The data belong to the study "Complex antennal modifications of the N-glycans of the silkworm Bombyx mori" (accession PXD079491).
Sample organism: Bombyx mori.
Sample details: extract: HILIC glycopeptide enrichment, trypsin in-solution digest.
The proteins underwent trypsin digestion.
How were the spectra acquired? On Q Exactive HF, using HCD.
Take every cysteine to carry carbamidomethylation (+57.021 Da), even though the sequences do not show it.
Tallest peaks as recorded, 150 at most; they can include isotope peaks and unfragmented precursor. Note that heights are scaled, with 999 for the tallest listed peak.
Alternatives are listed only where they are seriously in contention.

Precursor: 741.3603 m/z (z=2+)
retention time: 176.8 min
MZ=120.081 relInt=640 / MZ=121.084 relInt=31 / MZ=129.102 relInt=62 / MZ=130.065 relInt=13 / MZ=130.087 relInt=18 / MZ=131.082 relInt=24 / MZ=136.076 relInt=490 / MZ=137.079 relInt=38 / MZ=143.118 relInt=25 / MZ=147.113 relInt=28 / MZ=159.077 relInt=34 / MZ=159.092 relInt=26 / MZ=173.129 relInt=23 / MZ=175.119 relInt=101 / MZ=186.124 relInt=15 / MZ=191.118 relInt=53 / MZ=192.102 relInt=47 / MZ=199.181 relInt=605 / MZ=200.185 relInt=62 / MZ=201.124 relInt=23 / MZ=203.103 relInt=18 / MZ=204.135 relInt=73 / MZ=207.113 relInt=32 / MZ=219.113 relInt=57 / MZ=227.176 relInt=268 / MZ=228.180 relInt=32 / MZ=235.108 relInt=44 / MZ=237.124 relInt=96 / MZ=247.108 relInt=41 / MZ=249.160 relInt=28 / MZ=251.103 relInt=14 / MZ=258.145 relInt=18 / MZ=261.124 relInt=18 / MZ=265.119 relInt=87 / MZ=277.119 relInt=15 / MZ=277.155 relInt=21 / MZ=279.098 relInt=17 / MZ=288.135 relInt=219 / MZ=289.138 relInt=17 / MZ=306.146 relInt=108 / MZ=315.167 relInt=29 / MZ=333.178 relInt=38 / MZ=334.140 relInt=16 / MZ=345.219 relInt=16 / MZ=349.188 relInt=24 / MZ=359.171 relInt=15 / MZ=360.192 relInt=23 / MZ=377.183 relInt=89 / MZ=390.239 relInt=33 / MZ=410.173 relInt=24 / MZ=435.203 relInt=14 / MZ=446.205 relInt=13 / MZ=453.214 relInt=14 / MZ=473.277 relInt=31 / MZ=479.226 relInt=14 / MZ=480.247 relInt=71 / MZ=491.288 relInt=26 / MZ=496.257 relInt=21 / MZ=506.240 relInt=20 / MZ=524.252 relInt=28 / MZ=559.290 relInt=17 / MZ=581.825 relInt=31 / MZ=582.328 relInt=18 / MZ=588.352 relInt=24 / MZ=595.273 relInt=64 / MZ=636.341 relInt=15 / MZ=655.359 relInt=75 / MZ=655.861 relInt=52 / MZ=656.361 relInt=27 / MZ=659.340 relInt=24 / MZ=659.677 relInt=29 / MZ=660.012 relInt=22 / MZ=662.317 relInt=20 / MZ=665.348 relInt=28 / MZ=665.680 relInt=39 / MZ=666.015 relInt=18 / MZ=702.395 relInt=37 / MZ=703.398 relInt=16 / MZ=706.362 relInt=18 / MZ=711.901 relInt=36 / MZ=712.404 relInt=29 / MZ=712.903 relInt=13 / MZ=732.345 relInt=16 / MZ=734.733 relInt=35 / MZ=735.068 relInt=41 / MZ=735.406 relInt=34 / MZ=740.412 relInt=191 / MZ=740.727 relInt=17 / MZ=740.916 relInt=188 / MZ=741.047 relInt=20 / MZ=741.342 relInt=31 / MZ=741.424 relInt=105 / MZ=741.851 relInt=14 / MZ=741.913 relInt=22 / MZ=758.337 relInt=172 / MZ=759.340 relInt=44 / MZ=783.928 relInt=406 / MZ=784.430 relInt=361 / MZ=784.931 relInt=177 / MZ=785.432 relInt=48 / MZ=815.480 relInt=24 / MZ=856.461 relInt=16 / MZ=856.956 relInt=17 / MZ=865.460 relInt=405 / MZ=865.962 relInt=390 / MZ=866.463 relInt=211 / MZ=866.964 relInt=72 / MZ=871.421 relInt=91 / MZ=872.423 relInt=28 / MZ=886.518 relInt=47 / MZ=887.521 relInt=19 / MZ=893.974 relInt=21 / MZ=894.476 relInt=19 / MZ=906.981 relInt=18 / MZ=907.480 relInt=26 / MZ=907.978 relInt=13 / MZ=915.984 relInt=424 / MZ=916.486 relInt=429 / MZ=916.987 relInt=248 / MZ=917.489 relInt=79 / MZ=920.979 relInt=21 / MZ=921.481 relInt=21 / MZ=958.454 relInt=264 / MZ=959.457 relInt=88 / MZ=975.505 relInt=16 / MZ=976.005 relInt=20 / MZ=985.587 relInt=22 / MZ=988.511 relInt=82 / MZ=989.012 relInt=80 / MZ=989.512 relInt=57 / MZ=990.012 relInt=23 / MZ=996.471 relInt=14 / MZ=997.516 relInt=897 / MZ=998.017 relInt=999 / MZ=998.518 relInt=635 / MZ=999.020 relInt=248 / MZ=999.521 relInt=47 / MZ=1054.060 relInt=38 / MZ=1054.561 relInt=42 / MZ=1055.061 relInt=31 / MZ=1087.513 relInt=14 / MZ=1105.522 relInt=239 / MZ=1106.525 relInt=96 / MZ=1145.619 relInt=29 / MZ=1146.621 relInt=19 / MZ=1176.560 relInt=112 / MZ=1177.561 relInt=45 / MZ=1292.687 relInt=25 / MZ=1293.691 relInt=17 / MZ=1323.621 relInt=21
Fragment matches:
| m/z | ion |
|---|---|
| 147.11 | y1 |
| 204.14 | y2 |
| 333.18 | y3 |
| 480.25 | y4 |
| 595.27 | y5 |
| 758.34 | y6 |
| 871.42 | y7 |
| 958.45 | y8 |
| 1105.52 | y9 |
| 1176.56 | y10 |
| 1323.62 | y11 |
| 662.32 | y11++ |
| 159.08 | b2 |
| 306.15 | b3 |
| 377.18 | b4 |
| 524.25 | b5 |
| 129.10 | y1-H2O |
| 130.09 | y1-NH3 |
| 186.12 | y2-H2O |
| 315.17 | y3-H2O |
| 1087.51 | y9-H2O |
| 288.14 | b3-H2O |
| 359.17 | b4-H2O |
| 506.24 | b5-H2O |
| 706.36 | b7-H2O |
| 131.08 | a2 |
| 349.19 | a4 |
| 496.26 | a5 |
| 732.35 | parent-H2O++ |
| 334.14 | internal FEG |
| 453.21 | internal SFAF |
| 120.08 | F immonium |
| 136.08 | Y immonium |
| 121.08 | F immonium iso1 |
| 137.08 | Y immonium iso1 |
| 289.14 | b3-H2O iso1 |
| 759.34 | y6 iso1 |
| 872.42 | y7 iso1 |
| 959.46 | y8 iso1 |
| 1106.53 | y9 iso1 |
| 1177.56 | y10 iso1 |
Best candidate: ASFAFSIYDFEGK (prob. 0.99)
Modifications: none
Monoisotopic mass: 1480.6874 Da
Explained intensity: 26%
Bonds covered: 11 of 12
Measured neutral mass: 1480.706 Da